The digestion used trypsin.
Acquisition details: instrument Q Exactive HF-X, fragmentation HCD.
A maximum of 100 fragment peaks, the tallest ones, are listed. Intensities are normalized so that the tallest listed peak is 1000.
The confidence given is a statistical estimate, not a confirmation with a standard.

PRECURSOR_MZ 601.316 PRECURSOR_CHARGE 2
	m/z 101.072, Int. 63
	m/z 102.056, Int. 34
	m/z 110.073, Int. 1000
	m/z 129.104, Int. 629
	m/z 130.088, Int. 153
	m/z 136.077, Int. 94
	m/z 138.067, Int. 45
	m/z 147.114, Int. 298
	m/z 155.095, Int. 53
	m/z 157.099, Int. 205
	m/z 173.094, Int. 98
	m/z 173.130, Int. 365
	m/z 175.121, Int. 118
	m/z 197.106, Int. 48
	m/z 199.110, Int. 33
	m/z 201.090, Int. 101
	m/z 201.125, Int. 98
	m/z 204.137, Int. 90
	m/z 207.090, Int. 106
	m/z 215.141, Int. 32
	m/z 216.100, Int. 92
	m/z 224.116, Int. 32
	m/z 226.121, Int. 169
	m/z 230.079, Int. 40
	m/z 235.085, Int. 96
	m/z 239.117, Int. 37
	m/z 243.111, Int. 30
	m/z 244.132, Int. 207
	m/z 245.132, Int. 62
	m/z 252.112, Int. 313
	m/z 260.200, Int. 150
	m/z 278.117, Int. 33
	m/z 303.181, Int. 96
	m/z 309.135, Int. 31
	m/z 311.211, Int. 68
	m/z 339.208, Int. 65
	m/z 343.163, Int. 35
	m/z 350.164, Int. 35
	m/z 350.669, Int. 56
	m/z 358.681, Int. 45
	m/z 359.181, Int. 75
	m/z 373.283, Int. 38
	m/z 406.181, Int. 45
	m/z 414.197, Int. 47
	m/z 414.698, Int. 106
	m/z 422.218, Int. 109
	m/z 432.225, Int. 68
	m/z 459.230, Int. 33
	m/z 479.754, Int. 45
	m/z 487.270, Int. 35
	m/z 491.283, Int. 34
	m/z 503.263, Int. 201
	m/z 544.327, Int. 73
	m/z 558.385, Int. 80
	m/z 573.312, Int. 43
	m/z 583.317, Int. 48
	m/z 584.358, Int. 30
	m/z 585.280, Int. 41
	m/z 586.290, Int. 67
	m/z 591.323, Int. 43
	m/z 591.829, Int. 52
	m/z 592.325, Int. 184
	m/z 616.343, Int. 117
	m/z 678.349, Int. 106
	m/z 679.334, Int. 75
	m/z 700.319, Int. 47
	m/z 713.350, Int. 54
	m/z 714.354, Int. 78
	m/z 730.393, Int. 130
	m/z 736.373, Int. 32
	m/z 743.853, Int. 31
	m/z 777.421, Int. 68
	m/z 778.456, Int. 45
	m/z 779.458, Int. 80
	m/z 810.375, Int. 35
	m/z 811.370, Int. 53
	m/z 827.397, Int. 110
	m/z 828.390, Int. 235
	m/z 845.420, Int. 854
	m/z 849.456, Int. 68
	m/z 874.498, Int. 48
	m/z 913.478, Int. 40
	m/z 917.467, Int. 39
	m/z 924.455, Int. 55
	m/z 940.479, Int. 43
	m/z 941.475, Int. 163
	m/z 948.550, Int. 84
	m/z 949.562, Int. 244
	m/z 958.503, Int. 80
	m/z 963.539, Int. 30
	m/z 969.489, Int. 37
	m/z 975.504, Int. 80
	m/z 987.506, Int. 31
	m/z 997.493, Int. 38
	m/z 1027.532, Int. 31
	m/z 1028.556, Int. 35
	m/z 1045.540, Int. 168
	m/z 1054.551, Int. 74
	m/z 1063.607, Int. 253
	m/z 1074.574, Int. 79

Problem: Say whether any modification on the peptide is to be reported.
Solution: Nope.

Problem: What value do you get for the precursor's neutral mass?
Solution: Evaluating 2 × (m/z − 1.00728) gives 1200.617 Da.

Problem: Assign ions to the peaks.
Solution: immonium E (102.056), a2 (129.104), b2 (157.099), y1 (175.121), b3-H2O (226.121), b3 (244.132), y3 (303.181), b4-H2O (339.208), internal-IND (343.163), y8-NH3(2+) (414.698), y4 (432.225), y9(2+) (479.754), y5 (503.263), b6 (586.290), y6 (616.343), y7-NH3 (714.354), y8-NH3 (828.390), y8 (845.420), y9-NH3 (941.475), y9 (958.503), y10-H2O (1027.532), y10 (1045.540)

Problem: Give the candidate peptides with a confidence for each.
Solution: GVSINDIAEGAR
Assignment confidence: fairly high
Other contenders: none close

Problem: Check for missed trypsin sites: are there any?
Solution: No.

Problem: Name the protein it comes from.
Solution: Phosphatidylglycerophosphatase A (KII88_03665, A0AB35FY82, Leuconostoc gelidum), residues 16 to 27 (shared; other genes: 1).

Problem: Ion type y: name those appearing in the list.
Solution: y1, y3, y4, y5, y6, y8, y9 and y10.